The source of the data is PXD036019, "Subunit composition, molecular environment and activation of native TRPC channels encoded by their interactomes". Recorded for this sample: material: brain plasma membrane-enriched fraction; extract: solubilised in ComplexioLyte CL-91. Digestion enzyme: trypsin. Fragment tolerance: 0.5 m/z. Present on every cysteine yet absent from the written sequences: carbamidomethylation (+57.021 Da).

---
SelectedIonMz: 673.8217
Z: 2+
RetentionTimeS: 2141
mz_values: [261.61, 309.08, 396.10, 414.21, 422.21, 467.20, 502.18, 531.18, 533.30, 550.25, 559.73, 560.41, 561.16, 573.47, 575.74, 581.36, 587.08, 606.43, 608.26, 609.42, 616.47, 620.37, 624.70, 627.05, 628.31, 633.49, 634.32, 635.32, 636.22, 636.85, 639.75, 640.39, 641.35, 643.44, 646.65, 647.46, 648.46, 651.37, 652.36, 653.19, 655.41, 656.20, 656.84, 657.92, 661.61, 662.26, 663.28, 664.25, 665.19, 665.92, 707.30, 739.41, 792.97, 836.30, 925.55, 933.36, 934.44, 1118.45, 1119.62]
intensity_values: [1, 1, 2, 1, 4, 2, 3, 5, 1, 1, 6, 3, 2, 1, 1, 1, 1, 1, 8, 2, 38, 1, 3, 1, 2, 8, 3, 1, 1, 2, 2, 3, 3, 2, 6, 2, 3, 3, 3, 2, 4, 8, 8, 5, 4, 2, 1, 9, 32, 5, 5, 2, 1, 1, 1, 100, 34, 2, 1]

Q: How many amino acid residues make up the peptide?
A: Number of residues: 12.

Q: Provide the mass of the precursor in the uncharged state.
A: (m/z − 1.00728) × 2 = 1345.629 Da.

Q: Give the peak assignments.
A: 422.21 y3 +CSR, 608.26 y5 +GE, 707.30 y6 +V, 933.36 y8 +PE, 467.20 y8^2, 531.18 y9^2 +K, 559.73 y10^2 +G, 616.47 y11^2 +L, 640.39 b6, 396.10 b4-H2O, 665.19 prec-H2O^2, 609.42 y5 M+1, 934.44 y8 M+1

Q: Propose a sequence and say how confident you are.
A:
* DLGKPEVGECSR | 0.99

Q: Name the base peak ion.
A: Peak at m/z 933.36, assigned y8: the last 8 residues (PEVGECSR), charge 1+.

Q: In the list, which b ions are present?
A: b6.